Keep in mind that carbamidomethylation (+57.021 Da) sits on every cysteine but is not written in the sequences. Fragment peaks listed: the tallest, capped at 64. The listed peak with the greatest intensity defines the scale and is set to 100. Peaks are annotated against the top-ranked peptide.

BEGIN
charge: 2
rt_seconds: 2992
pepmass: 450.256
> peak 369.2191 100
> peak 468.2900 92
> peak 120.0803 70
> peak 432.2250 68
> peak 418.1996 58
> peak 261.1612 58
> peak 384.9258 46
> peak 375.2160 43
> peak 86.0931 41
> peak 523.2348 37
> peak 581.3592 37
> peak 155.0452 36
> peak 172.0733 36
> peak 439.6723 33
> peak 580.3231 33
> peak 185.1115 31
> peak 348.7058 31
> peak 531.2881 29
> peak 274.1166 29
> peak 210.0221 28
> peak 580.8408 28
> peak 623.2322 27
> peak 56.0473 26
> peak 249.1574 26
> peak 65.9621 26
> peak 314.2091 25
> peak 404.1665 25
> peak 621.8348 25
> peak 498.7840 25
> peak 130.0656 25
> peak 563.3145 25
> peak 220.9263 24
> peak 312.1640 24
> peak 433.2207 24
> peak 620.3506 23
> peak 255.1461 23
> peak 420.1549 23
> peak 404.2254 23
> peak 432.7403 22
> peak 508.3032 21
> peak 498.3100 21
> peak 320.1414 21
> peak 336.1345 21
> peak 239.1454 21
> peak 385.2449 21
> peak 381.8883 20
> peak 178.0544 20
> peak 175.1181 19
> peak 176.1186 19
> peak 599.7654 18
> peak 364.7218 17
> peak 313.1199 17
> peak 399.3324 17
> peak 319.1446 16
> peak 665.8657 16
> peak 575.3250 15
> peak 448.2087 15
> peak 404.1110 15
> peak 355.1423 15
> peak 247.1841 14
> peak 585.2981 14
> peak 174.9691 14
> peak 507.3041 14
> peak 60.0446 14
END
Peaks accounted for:
| m/z | ion |
|---|---|
| 175.1181 | y1 |
| 369.2191 | y3 |
| 468.2900 | y4 |
| 364.7218 | y6(2+) |
| 172.0733 | b2 |
| 319.1446 | b3 |
| 432.2250 | b4 |
| 531.2881 | b5 |
| 255.1461 | y2-17 |
| 155.0452 | b2-17 |
| 404.2254 | a4 |
| 86.0931 | imm L/I |
| 120.0803 | imm F |
Sequence: GNFLVPPR - 0.95
Formula: C42H66N12O10
Calculated mass: 898.5025 Da
Share of listed intensity explained: 31%
Organism: Haloferax mediterranei
Precursor neutral mass: 898.497 Da

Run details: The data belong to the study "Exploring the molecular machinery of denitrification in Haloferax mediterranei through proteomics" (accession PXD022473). The biological source of the sample is Haloferax mediterranei ATCC 33500. Recorded for this sample: strain: R-4 (ATCC 33500); material: membrane fraction (detergent micelles); genotype: wild type; treatment: anaerobic with 50 mM nitrate (denitrifying); time: 6 days anaerobic incubation; medium: 20% salt water with 0.5% yeast extract; extract: Triton X-100 solubilised membrane proteins; method: reversed-phase peptide LC, positive ESI QTOF, Auto MS/MS. Peptides were produced with trypsin as the protease. Fragmentation = CID.